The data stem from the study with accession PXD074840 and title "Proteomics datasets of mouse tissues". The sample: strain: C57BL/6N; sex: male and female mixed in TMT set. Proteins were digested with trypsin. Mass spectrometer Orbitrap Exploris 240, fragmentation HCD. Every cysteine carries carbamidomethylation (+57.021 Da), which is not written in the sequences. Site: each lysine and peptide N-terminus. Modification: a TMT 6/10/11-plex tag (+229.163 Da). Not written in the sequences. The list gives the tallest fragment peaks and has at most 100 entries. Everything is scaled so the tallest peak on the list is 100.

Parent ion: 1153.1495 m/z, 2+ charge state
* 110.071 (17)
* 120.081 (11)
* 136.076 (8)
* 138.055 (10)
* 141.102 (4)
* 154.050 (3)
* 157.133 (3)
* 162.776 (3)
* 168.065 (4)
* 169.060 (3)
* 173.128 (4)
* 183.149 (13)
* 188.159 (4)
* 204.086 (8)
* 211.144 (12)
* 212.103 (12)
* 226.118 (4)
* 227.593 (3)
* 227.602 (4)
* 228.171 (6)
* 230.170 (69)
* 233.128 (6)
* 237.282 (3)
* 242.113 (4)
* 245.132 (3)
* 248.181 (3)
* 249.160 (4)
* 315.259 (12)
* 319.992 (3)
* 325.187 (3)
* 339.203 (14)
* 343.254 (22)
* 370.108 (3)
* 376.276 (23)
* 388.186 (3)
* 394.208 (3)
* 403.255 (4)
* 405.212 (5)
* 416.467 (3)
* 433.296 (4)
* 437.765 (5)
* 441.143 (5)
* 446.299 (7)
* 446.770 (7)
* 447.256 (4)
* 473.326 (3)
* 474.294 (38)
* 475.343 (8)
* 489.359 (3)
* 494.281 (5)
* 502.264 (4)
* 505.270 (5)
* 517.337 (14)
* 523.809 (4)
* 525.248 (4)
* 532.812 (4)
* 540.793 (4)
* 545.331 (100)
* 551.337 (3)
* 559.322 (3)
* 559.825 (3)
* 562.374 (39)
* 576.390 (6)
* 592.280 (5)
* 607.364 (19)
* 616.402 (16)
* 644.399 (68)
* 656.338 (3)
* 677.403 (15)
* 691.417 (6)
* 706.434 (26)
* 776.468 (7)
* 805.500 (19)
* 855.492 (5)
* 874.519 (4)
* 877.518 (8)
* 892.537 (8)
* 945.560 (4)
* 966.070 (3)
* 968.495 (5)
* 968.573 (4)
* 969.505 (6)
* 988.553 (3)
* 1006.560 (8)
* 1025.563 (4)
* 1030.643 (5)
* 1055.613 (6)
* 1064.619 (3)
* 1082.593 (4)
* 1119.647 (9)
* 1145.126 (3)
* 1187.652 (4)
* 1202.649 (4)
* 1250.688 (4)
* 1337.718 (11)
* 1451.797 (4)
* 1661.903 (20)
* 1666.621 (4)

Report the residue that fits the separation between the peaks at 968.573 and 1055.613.
Peak-to-peak difference 87.040; matches serine (S), residue mass 87.032.

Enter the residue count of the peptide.
Number of residues: 17.

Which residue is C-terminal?
Lysine, symbol K.

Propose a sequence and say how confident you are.
LMAVPNLSMLETVDSVK, probability 99%

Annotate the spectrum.
internal-PN at 212.103, intact tag at 230.170, internal-ML at 245.132, a_1 at 315.259, internal-PNL at 325.187, b_1 at 343.254, y_1 at 376.276, a_2 at 446.299, b_2 at 474.294, y_2 at 475.343, a_3 at 517.337, b_3 at 545.331, y_3 at 562.374, a_4 at 616.402, b_4 at 644.399, internal-PNLSML at 656.338, y_4 at 677.403, y_5 at 776.468, b_6 at 855.492, y_6 at 877.518, b_7 at 968.573, y_7-H2O at 988.553, y_7 at 1006.560, b_8 at 1055.613, y_8 at 1119.647, y_9 at 1250.688, y_10 at 1337.718, y_13 at 1661.903

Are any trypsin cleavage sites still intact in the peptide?
Count: 0.

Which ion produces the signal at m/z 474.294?
You are looking at b_2 at m/z 474.294, which corresponds to the first 2 residues (LM), charge 1+.